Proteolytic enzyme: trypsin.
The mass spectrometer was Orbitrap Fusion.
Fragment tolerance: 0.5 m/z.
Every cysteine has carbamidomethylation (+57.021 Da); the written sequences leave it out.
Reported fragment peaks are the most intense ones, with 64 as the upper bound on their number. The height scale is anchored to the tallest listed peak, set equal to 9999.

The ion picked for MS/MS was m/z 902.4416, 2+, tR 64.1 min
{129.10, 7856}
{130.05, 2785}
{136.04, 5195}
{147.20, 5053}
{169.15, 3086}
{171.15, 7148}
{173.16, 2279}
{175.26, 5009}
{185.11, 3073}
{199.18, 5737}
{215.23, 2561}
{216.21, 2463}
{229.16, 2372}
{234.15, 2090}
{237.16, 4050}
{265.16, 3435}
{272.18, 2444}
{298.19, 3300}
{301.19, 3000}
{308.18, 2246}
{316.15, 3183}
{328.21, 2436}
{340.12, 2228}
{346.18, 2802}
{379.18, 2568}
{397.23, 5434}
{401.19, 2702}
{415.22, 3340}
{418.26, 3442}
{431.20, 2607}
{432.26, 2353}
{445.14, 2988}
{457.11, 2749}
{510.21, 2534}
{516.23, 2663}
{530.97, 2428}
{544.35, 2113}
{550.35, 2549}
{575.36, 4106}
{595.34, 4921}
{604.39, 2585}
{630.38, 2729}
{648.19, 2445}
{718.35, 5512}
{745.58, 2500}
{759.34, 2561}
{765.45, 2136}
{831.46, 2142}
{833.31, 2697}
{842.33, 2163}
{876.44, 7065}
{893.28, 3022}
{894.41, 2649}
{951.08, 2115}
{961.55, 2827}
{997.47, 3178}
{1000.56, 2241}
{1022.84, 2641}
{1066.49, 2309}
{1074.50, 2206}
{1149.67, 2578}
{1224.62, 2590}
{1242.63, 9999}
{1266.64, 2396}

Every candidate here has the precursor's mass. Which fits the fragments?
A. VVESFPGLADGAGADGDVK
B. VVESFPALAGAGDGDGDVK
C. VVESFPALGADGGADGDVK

Option C. b and y ions matched to peaks: 8 for A, 9 for B and 11 for C.

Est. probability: 0.99
Identified fragments: 1242.63 -> y14; 129.10 -> y1-18; 171.15 -> a2; 199.18 -> b2; 718.35 -> y8; 397.23 -> b4-18; 147.20 -> y1; 418.26 -> y4; 415.22 -> b4; 893.28 -> p-18^2+; 961.55 -> y11; 401.19 -> y4-17; 833.31 -> y9; 516.23 -> y5-17; 1224.62 -> y14-18; 604.39 -> y6; 328.21 -> b3; 229.16 -> y2-17; 1074.50 -> y12; 544.35 -> b5-18